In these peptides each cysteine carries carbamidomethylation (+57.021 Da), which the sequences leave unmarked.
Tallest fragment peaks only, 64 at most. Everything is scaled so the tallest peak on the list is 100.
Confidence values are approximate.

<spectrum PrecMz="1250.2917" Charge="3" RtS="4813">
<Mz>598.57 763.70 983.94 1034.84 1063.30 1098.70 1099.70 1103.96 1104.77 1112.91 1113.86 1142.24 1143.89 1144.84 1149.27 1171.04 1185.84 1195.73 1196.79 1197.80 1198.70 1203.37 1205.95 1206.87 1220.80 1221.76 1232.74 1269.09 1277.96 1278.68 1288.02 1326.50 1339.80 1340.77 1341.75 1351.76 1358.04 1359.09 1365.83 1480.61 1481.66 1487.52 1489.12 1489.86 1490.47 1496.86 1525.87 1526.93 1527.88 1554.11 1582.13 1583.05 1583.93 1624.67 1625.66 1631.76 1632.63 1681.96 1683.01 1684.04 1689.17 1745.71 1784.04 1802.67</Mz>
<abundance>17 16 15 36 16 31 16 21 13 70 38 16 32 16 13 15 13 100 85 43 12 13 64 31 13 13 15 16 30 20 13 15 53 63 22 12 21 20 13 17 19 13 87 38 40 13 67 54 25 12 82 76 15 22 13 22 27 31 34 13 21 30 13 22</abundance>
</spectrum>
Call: LFNLVGEPSIHCTSIDGQVGVWSGPPPQCIELNK
Match confidence: strong
PTMs: only the fixed ones | Molecular formula: C166H258N44O51S2 | Bonds covered: 11 of 33 | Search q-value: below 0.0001 | Stretches of unproven order: L1-L4, G6-E7, P8-D16, G17-V19, S23-G24, P26-Q28, C29-K34
Peak annotations: y10^2 at 598.57, y13^2 at 763.70, y18^2 at 983.94, b19^2 at 1034.84, b20^2 at 1063.30, y9 at 1098.70, y9 isotope at 1099.70, b21^2 at 1112.91, y10 at 1195.73, y10 isotope at 1196.79, b22^2 at 1205.95, b24^2 at 1277.96, b25^2 at 1326.50, y12 at 1339.80, b26-18^2 at 1365.83, b28^2 at 1487.52, y27^2 at 1489.12, y13 at 1525.87, y13 isotope at 1526.93, y29^2 at 1582.13, y30^2 at 1631.76, y15 at 1681.96, y15 isotope at 1683.01, b16 at 1784.04

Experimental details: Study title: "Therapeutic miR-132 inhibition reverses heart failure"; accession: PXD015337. Species sampled: Rattus norvegicus. Experimental condition: material: neonatal rat cardiomyocytes, membrane protein fraction. The digest was prepared with trypsin. Spectra from Orbitrap Fusion Lumos. Fragment m/z values are accurate only to about 0.5.